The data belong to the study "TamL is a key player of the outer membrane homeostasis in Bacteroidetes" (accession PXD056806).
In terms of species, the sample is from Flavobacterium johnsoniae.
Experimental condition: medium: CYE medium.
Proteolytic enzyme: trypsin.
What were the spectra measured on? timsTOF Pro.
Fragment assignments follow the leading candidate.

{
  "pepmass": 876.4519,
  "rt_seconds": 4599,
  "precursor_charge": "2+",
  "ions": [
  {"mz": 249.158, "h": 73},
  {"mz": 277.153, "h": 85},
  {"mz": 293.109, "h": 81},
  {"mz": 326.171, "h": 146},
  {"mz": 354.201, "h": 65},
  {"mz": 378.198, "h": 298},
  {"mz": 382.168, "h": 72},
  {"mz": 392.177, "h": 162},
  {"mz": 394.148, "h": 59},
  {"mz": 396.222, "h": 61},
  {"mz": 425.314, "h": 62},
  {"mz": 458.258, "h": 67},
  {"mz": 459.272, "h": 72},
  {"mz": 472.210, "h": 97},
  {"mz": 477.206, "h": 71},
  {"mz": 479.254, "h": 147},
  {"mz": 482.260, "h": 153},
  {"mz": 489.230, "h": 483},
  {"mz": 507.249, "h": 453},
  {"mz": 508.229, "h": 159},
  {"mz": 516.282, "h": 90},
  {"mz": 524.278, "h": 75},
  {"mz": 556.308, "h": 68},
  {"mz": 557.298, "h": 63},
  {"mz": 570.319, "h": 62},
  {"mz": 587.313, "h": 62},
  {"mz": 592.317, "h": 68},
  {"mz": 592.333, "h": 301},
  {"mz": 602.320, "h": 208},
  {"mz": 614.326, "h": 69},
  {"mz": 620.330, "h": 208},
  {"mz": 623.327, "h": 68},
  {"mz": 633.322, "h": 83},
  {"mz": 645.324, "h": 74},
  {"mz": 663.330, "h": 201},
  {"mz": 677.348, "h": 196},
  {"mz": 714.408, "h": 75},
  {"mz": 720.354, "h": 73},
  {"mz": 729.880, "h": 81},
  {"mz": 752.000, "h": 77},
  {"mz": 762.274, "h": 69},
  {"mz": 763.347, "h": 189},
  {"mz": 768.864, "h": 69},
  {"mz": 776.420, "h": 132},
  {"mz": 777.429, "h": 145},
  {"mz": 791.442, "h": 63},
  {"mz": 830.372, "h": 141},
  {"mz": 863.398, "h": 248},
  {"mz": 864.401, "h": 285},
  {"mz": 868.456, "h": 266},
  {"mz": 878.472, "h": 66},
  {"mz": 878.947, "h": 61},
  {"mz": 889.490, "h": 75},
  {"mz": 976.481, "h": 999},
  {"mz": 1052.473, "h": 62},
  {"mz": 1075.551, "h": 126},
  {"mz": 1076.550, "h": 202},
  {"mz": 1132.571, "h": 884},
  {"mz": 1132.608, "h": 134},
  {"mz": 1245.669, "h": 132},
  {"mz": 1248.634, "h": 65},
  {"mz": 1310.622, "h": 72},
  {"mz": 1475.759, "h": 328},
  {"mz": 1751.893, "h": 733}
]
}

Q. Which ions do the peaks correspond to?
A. y7 863.398; y8 976.481; y9 1075.551; y10 1132.571; y11 1245.669; y11(2+) 623.327; y13 1475.759; b2 277.153; b3 378.198; b4 507.249; b5 620.330; b6 677.348; b7 776.420; b8 889.490; b11 1248.634; y11-H2O(2+) 614.326; b4-H2O 489.230; b5-H2O 602.320; a2 249.158; a5 592.333; parent 1751.893

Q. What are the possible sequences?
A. YLTEIGVLTEELDEK (99%)